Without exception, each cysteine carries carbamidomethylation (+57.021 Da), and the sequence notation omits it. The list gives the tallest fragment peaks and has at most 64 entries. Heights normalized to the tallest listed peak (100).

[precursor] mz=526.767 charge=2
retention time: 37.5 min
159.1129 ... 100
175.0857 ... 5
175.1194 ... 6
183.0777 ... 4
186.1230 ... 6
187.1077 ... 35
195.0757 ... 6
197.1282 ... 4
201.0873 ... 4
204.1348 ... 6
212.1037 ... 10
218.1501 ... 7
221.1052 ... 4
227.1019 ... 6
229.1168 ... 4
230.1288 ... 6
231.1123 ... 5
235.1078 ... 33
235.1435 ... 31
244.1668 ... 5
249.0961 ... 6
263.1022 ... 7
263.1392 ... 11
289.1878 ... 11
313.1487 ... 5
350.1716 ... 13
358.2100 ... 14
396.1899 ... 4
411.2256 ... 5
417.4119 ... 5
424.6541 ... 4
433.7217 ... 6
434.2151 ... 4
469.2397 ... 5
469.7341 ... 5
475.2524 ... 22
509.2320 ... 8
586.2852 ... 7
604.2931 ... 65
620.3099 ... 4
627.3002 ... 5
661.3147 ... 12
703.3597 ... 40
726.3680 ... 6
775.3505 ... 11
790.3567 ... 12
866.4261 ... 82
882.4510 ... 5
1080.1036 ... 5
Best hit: SVYVEGEAAK
Confidence: 99%
Modified residues: none; Share of listed intensity explained: 65%; Bonds covered: 6 of 9; Species: Aquifex aeolicus
Fragment assignments:
159.1129 ... 100 [a2]
175.0857 ... 5 [?]
175.1194 ... 6 [?]
183.0777 ... 4 [int EA-H2O]
186.1230 ... 6 [?]
187.1077 ... 35 [b2]
195.0757 ... 6 [?]
197.1282 ... 4 [?]
201.0873 ... 4 [int EA]
204.1348 ... 6 [?]
212.1037 ... 10 [?]
218.1501 ... 7 [y2]
221.1052 ... 4 [?]
227.1019 ... 6 [?]
229.1168 ... 4 [int VE]
230.1288 ... 6 [?]
231.1123 ... 5 [?]
235.1078 ... 33 [?]
235.1435 ... 31 [int VY-CO]
244.1668 ... 5 [?]
249.0961 ... 6 [?]
263.1022 ... 7 [?]
263.1392 ... 11 [int VY]
289.1878 ... 11 [y3]
313.1487 ... 5 [?]
350.1716 ... 13 [b3]
358.2100 ... 14 [?]
396.1899 ... 4 [?]
411.2256 ... 5 [?]
417.4119 ... 5 [?]
424.6541 ... 4 [?]
433.7217 ... 6 [y8²⁺]
434.2151 ... 4 [?]
469.2397 ... 5 [?]
469.7341 ... 5 [?]
475.2524 ... 22 [y5]
509.2320 ... 8 [?]
586.2852 ... 7 [y6-H2O]
604.2931 ... 65 [y6]
620.3099 ... 4 [?]
627.3002 ... 5 [?]
661.3147 ... 12 [?]
703.3597 ... 40 [y7]
726.3680 ... 6 [?]
775.3505 ... 11 [?]
790.3567 ... 12 [?]
866.4261 ... 82 [y8]
882.4510 ... 5 [?]
1080.1036 ... 5 [?]

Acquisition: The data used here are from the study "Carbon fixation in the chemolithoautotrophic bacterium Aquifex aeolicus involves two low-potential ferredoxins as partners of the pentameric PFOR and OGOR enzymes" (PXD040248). The sample was obtained from Aquifex aeolicus. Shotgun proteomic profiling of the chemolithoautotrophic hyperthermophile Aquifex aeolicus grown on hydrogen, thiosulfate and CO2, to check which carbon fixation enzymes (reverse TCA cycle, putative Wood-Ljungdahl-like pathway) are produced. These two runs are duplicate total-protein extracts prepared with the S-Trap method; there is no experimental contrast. The sample: strain: VF5; material: cells; medium: SME mineral medium with thiosulfate under H2/CO2; time: late exponential phase; extract: total protein extract (5% SDS), S-Trap digestion. Protease: trypsin. The spectra come from Q Exactive, and fragmentation was by HCD.